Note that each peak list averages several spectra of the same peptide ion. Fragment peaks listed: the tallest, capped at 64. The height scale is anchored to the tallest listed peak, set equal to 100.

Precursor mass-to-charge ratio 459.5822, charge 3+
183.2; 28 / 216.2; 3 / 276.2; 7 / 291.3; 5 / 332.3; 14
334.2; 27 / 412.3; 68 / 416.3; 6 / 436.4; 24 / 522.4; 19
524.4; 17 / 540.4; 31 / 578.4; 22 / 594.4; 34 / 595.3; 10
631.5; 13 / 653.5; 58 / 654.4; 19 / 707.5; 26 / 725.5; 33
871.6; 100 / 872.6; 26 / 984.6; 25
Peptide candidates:
#1 TAGYLFAIQHGAK - probable, 90%
Mods: none
Monoisotopic mass: 1375.7248 Da
Matched intensity: 65%
Bond coverage: 5 of 12
Residues whose order the peaks leave open: T1-Y4, F6-A7, H10-K13
Annotated peaks: 412.3 -> y4, 540.4 -> y5 +Q, 653.5 -> y6 +I, 871.6 -> y8 +FA, 436.4 -> y8++, 291.3 -> y8+++, 984.6 -> y9 +L, 522.4 -> y5-H2O, 707.5 -> y7-NH3, 654.4 -> y6 isotope, 872.6 -> y8 isotope

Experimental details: Source organism: Zea mays. Fragmentation | HCD. Fragment m/z values are accurate only to about 0.5.